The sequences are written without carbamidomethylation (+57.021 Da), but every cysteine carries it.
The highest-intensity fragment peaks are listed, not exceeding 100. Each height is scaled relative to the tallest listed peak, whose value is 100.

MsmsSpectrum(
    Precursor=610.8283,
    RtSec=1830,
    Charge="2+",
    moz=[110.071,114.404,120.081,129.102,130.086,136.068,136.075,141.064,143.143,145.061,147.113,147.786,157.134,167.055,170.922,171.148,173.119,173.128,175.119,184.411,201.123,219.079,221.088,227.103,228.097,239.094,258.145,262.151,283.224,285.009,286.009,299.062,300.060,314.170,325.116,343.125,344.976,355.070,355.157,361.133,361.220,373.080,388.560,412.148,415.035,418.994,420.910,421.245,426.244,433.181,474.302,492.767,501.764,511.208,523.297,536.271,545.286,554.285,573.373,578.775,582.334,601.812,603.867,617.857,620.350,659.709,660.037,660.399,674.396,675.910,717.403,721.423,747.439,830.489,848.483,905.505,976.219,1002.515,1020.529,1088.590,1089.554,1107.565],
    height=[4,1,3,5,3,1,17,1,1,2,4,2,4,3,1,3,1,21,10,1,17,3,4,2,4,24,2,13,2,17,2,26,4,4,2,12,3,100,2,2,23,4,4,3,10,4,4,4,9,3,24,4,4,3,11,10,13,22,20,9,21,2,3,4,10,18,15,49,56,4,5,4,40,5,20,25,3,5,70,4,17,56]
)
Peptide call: ISN[Deamidated]GTSSVIVSR
Probability correct: 99%
Calculated mass: 1219.6408 Da
Error: +1.0 ppm
Matched intensity: 46%
Cleavages seen: 11 of 11
Protein's organism: Homo sapiens
Residues the ladder does not order: none
Interpreted peaks:
| m/z | ion |
|---|---|
| 175.119 | y1 |
| 262.151 | y2 |
| 361.220 | y3 |
| 474.302 | y4 |
| 573.373 | y5 |
| 660.399 | y6 |
| 747.439 | y7 |
| 848.483 | y8 |
| 905.505 | y9 |
| 1020.529 | y10 |
| 1107.565 | y11 |
| 554.285 | y11^2 |
| 201.123 | b2 |
| 1002.515 | y10-H2O |
| 501.764 | y10-H2O^2 |
| 1089.554 | y11-H2O |
| 355.157 | b4-H2O |
| 173.128 | a2 |
| 361.133 | int. SN[Deamidated]GT |

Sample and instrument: This one is from Homo sapiens. Fragmentation was carried out by HCD.